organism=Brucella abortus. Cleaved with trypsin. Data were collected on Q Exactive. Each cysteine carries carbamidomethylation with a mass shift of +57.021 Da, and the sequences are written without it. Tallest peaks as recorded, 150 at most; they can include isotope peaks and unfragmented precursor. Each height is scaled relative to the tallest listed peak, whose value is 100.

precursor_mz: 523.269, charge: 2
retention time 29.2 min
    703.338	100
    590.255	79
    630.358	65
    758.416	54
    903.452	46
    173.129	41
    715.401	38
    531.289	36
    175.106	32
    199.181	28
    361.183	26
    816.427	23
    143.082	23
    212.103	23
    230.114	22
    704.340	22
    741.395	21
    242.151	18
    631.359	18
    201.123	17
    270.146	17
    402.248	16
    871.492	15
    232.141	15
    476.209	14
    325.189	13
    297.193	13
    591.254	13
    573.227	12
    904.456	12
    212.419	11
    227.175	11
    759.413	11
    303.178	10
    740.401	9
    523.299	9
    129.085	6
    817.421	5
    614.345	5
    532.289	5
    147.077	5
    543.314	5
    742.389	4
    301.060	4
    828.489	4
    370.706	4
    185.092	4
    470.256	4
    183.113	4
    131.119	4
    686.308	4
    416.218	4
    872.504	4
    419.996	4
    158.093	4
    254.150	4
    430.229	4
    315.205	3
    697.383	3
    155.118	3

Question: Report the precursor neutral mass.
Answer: 1044.523 Da, obtained as 2 × (m/z − 1.00728).

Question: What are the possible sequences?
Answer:
1. AASLLNDEGR	0.99

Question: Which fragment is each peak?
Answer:
- 143.082: b2
- 158.093: y1-NH3
- 173.129: int(SL-CO)
- 183.113: int(SL-H2O)
- 199.181: int(LL-CO)
- 201.123: int(SL)
- 212.103: b3-H2O
- 227.175: int(LL)
- 230.114: b3
- 232.141: y2
- 325.189: b4-H2O
- 361.183: y3
- 476.209: y4
- 573.227: y5-NH3
- 590.255: y5
- 591.254: y5 isotope
- 686.308: y6-NH3
- 703.338: y6
- 704.340: y6 isotope
- 816.427: y7
- 903.452: y8
- 904.456: y8 isotope

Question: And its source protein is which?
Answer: Glutamate--tRNA ligase 2 (gltX2, Q57CZ2), residues 387 to 396.

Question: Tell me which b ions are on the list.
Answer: b2 and b3.